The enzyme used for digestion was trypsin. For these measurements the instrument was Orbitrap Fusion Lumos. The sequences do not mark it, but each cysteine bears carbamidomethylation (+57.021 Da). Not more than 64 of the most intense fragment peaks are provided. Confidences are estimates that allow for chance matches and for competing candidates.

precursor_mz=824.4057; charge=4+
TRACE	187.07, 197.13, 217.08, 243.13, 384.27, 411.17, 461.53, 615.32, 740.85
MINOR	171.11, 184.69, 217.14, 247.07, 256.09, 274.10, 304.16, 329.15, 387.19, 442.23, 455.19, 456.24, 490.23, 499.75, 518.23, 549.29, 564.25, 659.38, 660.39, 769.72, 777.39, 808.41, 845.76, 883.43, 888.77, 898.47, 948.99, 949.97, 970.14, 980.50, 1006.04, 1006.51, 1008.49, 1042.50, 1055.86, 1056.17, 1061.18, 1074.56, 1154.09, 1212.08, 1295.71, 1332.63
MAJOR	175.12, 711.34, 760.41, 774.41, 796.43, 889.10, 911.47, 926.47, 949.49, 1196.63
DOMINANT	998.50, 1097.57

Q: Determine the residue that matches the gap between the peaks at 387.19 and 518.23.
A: The gap equals 131.04 and corresponds to methionine (M), which has a residue mass of 131.04.

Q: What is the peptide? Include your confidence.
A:
  IGTDMLELDCHITKDEQVVVSHDENLKR	0.99

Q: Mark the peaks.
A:
y1	175.12
y5	659.38
y6	774.41
y7	911.47
y7++	456.24
y8	998.50
y8++	499.75
y9	1097.57
y9++	549.29
y10	1196.63
y11	1295.71
y15++	898.47
y16++	948.99
y19+++	769.72
y21+++	845.76
y22+++	888.77
y23+++	926.47
y24+++	970.14
y25+++	1008.49
y27+++	1061.18
b2	171.11
b4	387.19
b5	518.23
y8-H2O	980.50
int(TD)	217.08
int(LE)	243.13
int(DM)	247.07
int(GTD-H2O)	256.09
int(GTD)	274.10
y22+++ isotope	889.10
y16++ isotope	949.49